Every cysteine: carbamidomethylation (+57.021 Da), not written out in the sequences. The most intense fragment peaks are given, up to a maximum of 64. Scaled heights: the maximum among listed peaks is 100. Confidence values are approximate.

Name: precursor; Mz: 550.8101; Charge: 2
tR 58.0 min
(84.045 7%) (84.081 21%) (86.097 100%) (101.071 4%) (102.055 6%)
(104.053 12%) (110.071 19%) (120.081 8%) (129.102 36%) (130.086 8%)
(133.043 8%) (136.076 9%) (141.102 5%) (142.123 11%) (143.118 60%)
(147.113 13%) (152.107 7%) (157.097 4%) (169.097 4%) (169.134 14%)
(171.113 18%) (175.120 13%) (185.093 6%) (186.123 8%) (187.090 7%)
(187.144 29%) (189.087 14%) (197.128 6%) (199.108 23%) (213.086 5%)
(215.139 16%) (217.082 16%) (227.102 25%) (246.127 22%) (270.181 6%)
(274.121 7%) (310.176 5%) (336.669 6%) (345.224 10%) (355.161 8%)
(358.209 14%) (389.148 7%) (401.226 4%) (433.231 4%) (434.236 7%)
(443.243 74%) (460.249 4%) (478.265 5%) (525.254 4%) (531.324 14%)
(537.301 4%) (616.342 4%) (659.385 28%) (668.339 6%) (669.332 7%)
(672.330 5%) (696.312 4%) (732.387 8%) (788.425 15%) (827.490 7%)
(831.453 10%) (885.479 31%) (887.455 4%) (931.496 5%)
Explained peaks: immonium E-H2O = 84.045; immonium L/I = 86.097; immonium Q = 101.071; immonium E = 102.055; y1 = 175.120; a2 = 187.144; b2-H2O = 197.128; b2 = 215.139; int VGL = 270.181; y3 = 345.224; int PEQ = 355.161; y8-H2O 2+ = 434.236; y8 2+ = 443.243; y5 = 531.324; y6 = 659.385; y7 = 788.425; y8 = 885.479
Best hit: LTPEQSVGLR picked at isotope +1
Confidence: 90%
Close rivals: n/a
Chemical formula: C47H82N14O16 | Calculated mass: 1098.6033 Da | Intensity explained: 43% | Cleavages seen: 6 of 9 | Observed mass: 1099.606 Da (M+1 peak)

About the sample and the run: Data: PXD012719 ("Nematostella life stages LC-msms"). Derived from Nematostella vectensis. The enzyme used for digestion was trypsin. Data were collected with HCD fragmentation on Q Exactive.